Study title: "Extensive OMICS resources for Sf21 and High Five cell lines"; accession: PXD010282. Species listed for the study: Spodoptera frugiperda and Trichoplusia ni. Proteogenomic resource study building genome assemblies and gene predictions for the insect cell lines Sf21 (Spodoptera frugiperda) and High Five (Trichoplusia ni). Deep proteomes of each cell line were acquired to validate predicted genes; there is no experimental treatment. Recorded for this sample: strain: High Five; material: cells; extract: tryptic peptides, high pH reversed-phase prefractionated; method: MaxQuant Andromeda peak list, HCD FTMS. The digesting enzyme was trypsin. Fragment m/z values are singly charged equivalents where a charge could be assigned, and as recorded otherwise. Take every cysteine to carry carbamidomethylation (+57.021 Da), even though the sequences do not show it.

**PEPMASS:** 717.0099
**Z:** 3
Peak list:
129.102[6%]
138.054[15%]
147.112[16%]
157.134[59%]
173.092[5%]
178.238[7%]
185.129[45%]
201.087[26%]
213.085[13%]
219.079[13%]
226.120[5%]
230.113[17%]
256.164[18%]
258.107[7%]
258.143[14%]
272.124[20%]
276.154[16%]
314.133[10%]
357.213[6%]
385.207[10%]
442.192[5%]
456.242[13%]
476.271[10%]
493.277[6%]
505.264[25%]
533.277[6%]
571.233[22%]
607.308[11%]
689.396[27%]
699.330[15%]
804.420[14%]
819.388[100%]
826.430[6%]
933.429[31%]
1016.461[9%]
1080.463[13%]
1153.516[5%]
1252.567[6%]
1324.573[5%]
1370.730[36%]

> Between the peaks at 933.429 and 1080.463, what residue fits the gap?
The gap amounts to 147.034; the matching residue is methionine (M) with oxidation at residue mass 147.035.

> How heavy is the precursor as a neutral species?
Multiplying (m/z − 1.00728) by 3 gives a neutral mass of 2148.008 Da.

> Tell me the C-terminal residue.
It is lysine (K).

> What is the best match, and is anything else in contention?
* ALAEAIQEATAM[Oxidation]NPDMTVEK (confidence 0.99)

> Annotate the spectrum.
y_7 = 819.388; a_2 = 157.134; b_2 = 185.129; y_8 = 933.429; int. AE = 201.087; int. AEA = 272.124; b_3 = 256.164; int. QE-CO = 230.113; y_1 = 147.112; y_2 = 276.154; y_2-H2O = 258.143; y_9 = 1080.463; int. AM[Oxidation] = 219.079; int. PD = 213.085; b_5 = 456.242; y_5 = 607.308; b_4 = 385.207; y_4 = 476.271; y_9-CH4SO = 1016.461; int. QE = 258.107; y_1-H2O = 129.102; y_3-H2O = 357.213; y_11 = 1252.567; b_8 = 826.430; int. AT = 173.092

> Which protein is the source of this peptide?
Protein 4.1 homolog isoform X1 (LOC118277426, A0A9R0DGM8, Spodoptera frugiperda), residues 3016 to 3035 (other genes whose proteins hold it: 2).

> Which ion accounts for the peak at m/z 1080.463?
Peak m/z 1080.463 -> y_9: the last 9 residues (MNPDMTVEK), charge 1+.